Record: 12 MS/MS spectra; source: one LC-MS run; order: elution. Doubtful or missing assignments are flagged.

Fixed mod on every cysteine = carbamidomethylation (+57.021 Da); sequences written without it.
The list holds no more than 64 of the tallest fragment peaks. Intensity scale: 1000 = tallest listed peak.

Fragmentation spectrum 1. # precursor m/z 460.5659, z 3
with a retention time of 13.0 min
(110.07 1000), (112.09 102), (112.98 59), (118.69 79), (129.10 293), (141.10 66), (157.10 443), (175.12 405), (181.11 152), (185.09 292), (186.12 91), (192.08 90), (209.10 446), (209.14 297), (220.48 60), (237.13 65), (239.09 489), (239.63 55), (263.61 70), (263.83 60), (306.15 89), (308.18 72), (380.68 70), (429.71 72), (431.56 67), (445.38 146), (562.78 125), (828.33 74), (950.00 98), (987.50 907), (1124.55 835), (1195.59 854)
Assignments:
y1: 175.12
y8: 987.50
y9: 1124.55
y9++: 562.78
y10: 1195.59
y11+++: 431.56
b2: 185.09
a2: 157.10
internal AH-CO: 181.11
internal AH: 209.10
internal HV-CO: 209.14
internal HV: 237.13
internal PAH: 306.15
immonium H: 110.07
immonium R-NH3: 112.09
Best match: SPAHVQGEENRR [highly likely, 90%]
Modified residues: none; Explained intensity: 76%; Cleavages seen: 5 of 11; Measured neutral mass: 1378.676 Da; Stretches of unproven order: V5-R11

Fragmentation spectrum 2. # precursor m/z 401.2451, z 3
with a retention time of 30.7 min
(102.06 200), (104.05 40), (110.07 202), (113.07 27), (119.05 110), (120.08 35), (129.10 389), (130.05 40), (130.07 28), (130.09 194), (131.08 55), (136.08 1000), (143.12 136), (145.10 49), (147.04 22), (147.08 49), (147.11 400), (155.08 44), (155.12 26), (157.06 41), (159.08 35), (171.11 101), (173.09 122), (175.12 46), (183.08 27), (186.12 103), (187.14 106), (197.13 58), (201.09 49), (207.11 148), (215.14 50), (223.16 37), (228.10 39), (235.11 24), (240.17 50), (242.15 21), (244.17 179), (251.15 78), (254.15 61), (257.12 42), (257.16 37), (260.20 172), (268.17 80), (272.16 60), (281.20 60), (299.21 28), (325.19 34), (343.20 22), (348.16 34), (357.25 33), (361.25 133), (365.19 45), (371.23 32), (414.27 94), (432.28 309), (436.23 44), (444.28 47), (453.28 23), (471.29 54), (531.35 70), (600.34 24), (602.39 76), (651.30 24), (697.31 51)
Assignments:
y1: 147.11
y2: 260.20
y3: 361.25
y4: 432.28
y5: 531.35
y6: 602.39
b2: 186.12
b3: 299.21
b5: 471.29
b6: 600.34
y1-H2O: 129.10
y1-NH3: 130.09
y4-H2O: 414.27
b3-H2O: 281.20
b5-H2O: 453.28
internal AVA: 242.15
internal VAT-H2O: 254.15
internal VAT: 272.16
internal AVAT: 343.20
immonium E: 102.06
Best match: GKITAEAVATIK [almost certain, 99%]
Modified residues: none; Explained intensity: 41%; Cleavages seen: 9 of 11; Measured neutral mass: 1200.713 Da; Stretches of unproven order: G1-K2, T4-A5

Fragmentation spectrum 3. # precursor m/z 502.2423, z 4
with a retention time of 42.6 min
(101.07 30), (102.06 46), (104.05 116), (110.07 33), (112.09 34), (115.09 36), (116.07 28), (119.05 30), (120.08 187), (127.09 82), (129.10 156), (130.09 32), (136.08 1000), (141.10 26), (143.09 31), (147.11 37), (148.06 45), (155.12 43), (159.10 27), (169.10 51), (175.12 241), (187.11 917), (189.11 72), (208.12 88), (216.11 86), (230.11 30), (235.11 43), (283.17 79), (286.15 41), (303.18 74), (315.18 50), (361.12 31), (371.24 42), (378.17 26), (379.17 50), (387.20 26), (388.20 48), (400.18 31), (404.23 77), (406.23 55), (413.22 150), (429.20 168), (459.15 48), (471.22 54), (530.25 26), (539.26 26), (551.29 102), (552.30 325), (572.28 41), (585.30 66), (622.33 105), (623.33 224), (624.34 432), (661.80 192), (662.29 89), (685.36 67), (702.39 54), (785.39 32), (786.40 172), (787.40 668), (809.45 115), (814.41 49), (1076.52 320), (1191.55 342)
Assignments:
y1: 175.12
y5: 702.39
y8: 1076.52
y9: 1191.55
y10++: 661.80
b7: 585.30
y2-H2O: 286.15
y4-NH3: 572.28
y5-NH3: 685.36
y6-NH3: 814.41
y8-NH3++: 530.25
b2-NH3: 169.10
immonium E: 102.06
immonium M: 104.05
immonium R-NH3: 112.09
Best match: GKDGVGAVMDNMELERER [highly likely, 90%]
Modified residues: none; Explained intensity: 21%; Cleavages seen: 6 of 17; Measured neutral mass: 2004.940 Da; Stretches of unproven order: G1-A7, N11-E13, L14-E17

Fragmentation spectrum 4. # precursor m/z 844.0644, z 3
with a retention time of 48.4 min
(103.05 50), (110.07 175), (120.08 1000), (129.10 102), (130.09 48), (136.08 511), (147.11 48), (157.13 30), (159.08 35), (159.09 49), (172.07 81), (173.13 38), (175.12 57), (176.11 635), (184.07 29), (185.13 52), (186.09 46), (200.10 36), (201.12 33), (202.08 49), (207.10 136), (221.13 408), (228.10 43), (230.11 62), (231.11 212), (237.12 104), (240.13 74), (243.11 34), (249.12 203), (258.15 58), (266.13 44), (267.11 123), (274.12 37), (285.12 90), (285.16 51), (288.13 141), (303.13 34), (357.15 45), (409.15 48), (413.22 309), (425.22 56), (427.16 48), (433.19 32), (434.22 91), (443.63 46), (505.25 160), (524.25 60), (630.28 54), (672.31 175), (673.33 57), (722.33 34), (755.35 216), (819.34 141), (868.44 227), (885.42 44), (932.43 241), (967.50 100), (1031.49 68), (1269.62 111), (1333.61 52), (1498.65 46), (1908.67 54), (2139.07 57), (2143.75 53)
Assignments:
y1: 147.11
y3: 413.22
y5: 672.31
y6: 819.34
y7: 932.43
y8: 1031.49
y11: 1333.61
b2: 249.12
y1-H2O: 129.10
y1-NH3: 130.09
y2-H2O: 258.15
y4-NH3: 524.25
y6-CH4SO: 755.35
y7-CH4SO: 868.44
y8-CH4SO: 967.50
y11-CH4SO: 1269.62
b2-H2O: 231.11
b3-H2O: 288.13
a2: 221.13
internal IA-CO: 157.13
internal TG: 159.08
internal NG: 172.07
internal TV-CO: 173.13
internal SN-H2O: 184.07
internal IA: 185.13
internal TV: 201.12
internal SN: 202.08
internal GAN: 243.11
internal QH: 266.13
internal HE: 267.11
internal SNT-H2O: 285.12
internal NGI: 285.16
internal SNT: 303.13
immonium H: 110.07
immonium F: 120.08
immonium Y: 136.08
Best match: FTGSGGANGIATYSNTVIM[+15.9949]MQHEK [highly likely, 85%]
Modified residues: oxidation on M19; Explained intensity: 70%; Cleavages seen: 8 of 23; Measured neutral mass: 2529.171 Da; Stretches of unproven order: F1-T2, G3-Y13, S14-T16, M20-Q21, H22-E23

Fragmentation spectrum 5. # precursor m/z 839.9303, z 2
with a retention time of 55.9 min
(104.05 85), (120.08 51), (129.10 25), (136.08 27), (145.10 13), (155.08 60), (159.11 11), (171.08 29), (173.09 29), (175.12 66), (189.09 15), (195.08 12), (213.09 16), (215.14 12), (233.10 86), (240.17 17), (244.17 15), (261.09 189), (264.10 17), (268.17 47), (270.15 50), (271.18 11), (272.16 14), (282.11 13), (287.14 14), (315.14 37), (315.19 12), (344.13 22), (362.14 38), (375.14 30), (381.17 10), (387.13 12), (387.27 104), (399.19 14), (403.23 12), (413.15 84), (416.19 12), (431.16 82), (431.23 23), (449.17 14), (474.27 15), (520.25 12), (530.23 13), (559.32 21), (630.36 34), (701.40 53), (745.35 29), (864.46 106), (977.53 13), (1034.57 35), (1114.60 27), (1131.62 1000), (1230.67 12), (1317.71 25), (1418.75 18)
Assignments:
y1: 175.12
y3: 387.27
y5: 559.32
y6: 630.36
y7: 701.40
y8: 864.46
y9: 977.53
y10: 1034.57
y11: 1131.62
y12: 1230.67
y13: 1317.71
y14: 1418.75
b2: 261.09
b3: 362.14
b4: 449.17
y2-NH3: 271.18
y11-NH3: 1114.60
b3-H2O: 344.13
b4-H2O: 431.16
b5-H2O: 530.23
a2: 233.10
internal PG: 155.08
internal TS-H2O: 171.08
internal TS: 189.09
internal PGI: 268.17
internal PGIY: 431.23
immonium M: 104.05
immonium Y: 136.08
Best match: METSVPGIYAAGDVIR [almost certain, 99%]
Modified residues: none; Explained intensity: 79%; Cleavages seen: 12 of 15; Measured neutral mass: 1677.846 Da; Stretches of unproven order: M1-E2, G12-D13, V14-I15

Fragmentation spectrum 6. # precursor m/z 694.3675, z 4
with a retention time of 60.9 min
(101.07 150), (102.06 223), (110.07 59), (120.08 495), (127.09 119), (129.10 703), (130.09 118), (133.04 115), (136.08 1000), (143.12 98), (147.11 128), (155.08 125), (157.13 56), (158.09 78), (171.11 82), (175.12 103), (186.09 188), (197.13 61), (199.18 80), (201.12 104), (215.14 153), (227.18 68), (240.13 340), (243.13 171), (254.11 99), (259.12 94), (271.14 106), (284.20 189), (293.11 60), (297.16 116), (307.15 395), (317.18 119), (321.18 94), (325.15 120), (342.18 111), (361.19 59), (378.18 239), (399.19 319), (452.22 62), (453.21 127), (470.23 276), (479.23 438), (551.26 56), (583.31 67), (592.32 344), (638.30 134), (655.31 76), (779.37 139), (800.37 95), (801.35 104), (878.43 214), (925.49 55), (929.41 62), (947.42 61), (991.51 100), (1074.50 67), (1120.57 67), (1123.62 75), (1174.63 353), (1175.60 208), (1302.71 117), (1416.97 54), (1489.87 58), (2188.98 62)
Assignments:
y1: 147.11
y2: 307.15
y3: 378.18
y4: 479.23
y5: 592.32
y11: 1174.63
y12: 1302.71
b3: 271.14
b4: 342.18
b5: 470.23
b7: 655.31
b9: 947.42
y1-H2O: 129.10
y1-NH3: 130.09
b3-NH3: 254.11
b4-NH3: 325.15
b5-H2O: 452.22
b5-NH3: 453.21
b7-NH3: 638.30
b8-H2O: 800.37
b8-NH3: 801.35
b9-H2O: 929.41
b19-NH3++: 991.51
a1: 101.07
parent+++: 925.49
internal LG-CO: 143.12
internal AN-CO: 158.09
internal LG: 171.11
internal AN: 186.09
internal IT-H2O: 197.13
internal LL-CO: 199.18
internal IT: 215.14
internal LL: 227.18
internal EL: 243.13
internal LGL: 284.20
internal YE: 293.11
internal PTAE: 399.19
internal PTAEAI: 583.31
immonium E: 102.06
immonium C(cam): 133.04
immonium Y: 136.08
Best match: QAAAQANYELGLLEKPTAEAIITACK [highly likely, 90%]
Modified residues: only the fixed ones; Explained intensity: 72%; Cleavages seen: 12 of 25; Measured neutral mass: 2773.441 Da; Stretches of unproven order: Q1-A3, A6-N7, Y8-E9, L10-E14, P16-I21

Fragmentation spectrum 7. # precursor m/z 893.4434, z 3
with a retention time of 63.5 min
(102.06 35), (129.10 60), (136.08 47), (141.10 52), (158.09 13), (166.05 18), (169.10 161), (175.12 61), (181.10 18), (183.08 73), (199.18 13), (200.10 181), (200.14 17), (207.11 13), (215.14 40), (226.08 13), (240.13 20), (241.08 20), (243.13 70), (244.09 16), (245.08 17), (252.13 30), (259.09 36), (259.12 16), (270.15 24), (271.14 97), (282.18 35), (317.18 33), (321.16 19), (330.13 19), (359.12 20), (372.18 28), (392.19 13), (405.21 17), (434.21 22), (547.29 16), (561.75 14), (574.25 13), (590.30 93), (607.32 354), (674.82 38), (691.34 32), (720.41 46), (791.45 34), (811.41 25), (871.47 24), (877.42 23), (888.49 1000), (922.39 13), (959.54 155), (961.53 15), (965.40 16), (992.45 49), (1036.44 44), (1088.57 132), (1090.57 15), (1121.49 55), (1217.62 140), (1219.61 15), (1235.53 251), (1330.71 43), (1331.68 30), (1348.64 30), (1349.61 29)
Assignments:
y1: 175.12
y5: 607.32
y6: 720.41
y7: 791.45
y8: 888.49
y9: 959.54
y10: 1088.57
y11: 1217.62
y12: 1330.71
b2: 200.10
b3: 271.14
b4: 434.21
b6: 691.34
b7: 877.42
b8: 992.45
b9: 1121.49
b10: 1235.53
b11++: 674.82
y1-NH3: 158.09
y2-NH3: 321.16
y3-NH3: 392.19
y5-NH3: 590.30
y8-NH3: 871.47
b2-NH3: 183.08
internal AP-CO: 141.10
internal AP: 169.10
internal LE-CO: 215.14
internal EN-H2O: 226.08
internal APA: 240.13
internal EE-H2O: 241.08
internal LE: 243.13
internal EN: 244.09
internal DE: 245.08
internal PTA-H2O: 252.13
internal EE: 259.09
internal PTA: 270.15
internal PAI: 282.18
internal EEA: 330.13
internal DEN: 359.12
internal LEE: 372.18
immonium E: 102.06
immonium Y: 136.08
Best match: AQAYKEWDENILEEAPAIPTAYR [almost certain, 99%]
Modified residues: none; Explained intensity: 88%; Cleavages seen: 17 of 22; Measured neutral mass: 2677.308 Da; Stretches of unproven order: A1-Q2, K5-E6, P19-Y22

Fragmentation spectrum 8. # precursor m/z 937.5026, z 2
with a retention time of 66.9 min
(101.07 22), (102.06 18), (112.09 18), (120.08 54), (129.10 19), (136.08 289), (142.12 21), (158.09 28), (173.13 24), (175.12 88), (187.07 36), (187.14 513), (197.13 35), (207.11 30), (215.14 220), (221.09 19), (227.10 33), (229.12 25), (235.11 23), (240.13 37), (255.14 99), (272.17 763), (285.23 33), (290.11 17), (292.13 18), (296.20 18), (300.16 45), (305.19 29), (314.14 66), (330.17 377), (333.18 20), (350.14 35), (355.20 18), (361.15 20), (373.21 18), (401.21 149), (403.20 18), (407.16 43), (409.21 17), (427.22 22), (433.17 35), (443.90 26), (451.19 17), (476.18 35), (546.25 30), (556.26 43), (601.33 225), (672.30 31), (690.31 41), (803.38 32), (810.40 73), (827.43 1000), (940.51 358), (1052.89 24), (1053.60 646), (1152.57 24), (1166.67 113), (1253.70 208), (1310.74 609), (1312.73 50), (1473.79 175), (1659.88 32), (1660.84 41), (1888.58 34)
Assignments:
y1: 175.12
y2: 272.17
y5: 601.33
y7: 827.43
y8: 940.51
y9: 1053.60
y11: 1253.70
y12: 1310.74
b2: 215.14
b3: 330.17
b4: 401.21
b14: 1473.79
y1-NH3: 158.09
y2-NH3: 255.14
y7-NH3: 810.40
b2-H2O: 197.13
b5-H2O: 546.25
b7-H2O: 690.31
a2: 187.14
a4: 373.21
internal DA: 187.07
internal AY-CO: 207.11
internal YG: 221.09
internal PE: 227.10
internal ID: 229.12
internal AY: 235.11
internal AYG: 292.13
internal IDA: 300.16
internal PES: 314.14
internal DAY: 350.14
internal DAYG: 407.16
internal LPES: 427.22
immonium E: 102.06
immonium R-NH3: 112.09
immonium Y: 136.08
Best match: TIDAYGSILLPESIEPR [almost certain, 99%]
Modified residues: none; Explained intensity: 88%; Cleavages seen: 12 of 16; Measured neutral mass: 1872.991 Da; Stretches of unproven order: T1-I2, S7-I8, P11-E12, S13-I14

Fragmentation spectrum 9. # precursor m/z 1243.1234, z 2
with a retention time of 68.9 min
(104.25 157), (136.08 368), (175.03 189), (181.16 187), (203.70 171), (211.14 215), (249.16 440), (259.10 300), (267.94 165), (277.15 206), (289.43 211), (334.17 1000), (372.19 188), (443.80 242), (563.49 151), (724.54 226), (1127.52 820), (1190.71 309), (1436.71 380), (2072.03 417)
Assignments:
y10: 1127.52
y13: 1436.71
b2: 277.15
b3: 334.17
a2: 249.16
internal PI: 211.14
internal SGN: 259.10
internal ISGN: 372.19
immonium Y: 136.08
Best match: LYGISGNICAPIVSINDDSFTTK [about even, 60%]
Measured neutral mass: 2484.232 Da

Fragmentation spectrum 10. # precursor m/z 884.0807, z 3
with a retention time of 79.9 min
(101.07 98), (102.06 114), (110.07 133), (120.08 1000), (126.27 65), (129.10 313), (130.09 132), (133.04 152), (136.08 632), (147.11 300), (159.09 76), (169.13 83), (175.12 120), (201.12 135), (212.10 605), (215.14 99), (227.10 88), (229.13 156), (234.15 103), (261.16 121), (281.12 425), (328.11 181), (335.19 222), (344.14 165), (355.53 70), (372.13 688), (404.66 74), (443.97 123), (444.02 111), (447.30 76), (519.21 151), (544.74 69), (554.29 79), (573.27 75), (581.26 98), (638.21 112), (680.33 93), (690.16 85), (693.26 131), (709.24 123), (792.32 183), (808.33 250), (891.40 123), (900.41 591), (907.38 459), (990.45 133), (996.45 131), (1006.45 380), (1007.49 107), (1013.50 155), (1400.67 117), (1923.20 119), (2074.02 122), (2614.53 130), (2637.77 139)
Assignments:
y1: 147.11
y2: 234.15
y3: 335.19
y5: 581.26
y6: 680.33
y8: 900.41
y9: 1013.50
b7: 808.33
b8: 907.38
b9: 1006.45
y1-H2O: 129.10
y1-NH3: 130.09
y3-H2O++: 159.09
a2: 169.13
internal PN: 212.10
internal FL: 261.16
internal PDD: 328.11
internal PNC: 372.13
internal PDDM[+15.9949]Y: 638.21
immonium F: 120.08
immonium C(cam): 133.04
immonium Y: 136.08
Best match: VPDDM[+15.9949]YAVVPNCFLLGYVDMTSK [highly likely, 90%]
Modified residues: oxidation on M5; Explained intensity: 62%; Cleavages seen: 10 of 22; Measured neutral mass: 2649.220 Da; Stretches of unproven order: V1-A7, P10-L14, G16-Y17, D19-M20

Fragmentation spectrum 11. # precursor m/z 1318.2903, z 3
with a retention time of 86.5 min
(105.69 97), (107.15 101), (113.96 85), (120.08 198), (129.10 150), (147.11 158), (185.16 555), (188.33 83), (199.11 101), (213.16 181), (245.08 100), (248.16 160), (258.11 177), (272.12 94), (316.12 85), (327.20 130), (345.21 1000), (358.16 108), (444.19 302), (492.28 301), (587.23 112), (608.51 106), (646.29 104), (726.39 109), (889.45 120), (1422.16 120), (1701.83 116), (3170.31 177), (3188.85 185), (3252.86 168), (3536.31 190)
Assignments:
y1: 147.11
y2: 248.16
y3: 345.21
y4: 492.28
y6: 726.39
y7: 889.45
b2: 213.16
y1-H2O: 129.10
y3-H2O: 327.20
a2: 185.16
internal PT: 199.11
internal ED: 245.08
internal DAA: 258.11
internal AAE: 272.12
internal EDA: 316.12
internal LED: 358.16
immonium F: 120.08
Best match: VLEDAAEAFGMQDVYSGALHQSGTIGDMGIYSFFPTK [about even, 60%]
Measured neutral mass: 3951.849 Da

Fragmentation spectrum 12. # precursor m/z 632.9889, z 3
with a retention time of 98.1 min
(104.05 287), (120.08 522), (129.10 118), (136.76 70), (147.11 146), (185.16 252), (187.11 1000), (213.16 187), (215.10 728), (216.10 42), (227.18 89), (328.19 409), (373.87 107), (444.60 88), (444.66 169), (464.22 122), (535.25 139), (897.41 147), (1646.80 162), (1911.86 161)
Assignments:
y1: 147.11
y4: 464.22
y5: 535.25
y8: 897.41
b2: 215.10
b3: 328.19
y1-H2O: 129.10
a2: 187.11
internal VL-CO: 185.16
internal VL: 213.16
internal LL: 227.18
immonium M: 104.05
immonium F: 120.08
Best match: DVLVLLTDMTNFADAMK [highly likely, 90%]
Modified residues: none; Explained intensity: 84%; Cleavages seen: 6 of 16; Measured neutral mass: 1895.945 Da; Stretches of unproven order: D1-V2, V4-M9, T10-F12, D14-M16

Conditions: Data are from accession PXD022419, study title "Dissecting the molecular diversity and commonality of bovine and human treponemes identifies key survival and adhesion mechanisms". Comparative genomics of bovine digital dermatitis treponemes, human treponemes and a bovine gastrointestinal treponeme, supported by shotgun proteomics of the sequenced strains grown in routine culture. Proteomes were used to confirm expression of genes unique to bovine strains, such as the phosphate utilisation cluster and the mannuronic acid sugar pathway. Recorded for this sample: material: cell pellet. Proteolysis: trypsin. Measurements were performed with Q Exactive as the instrument.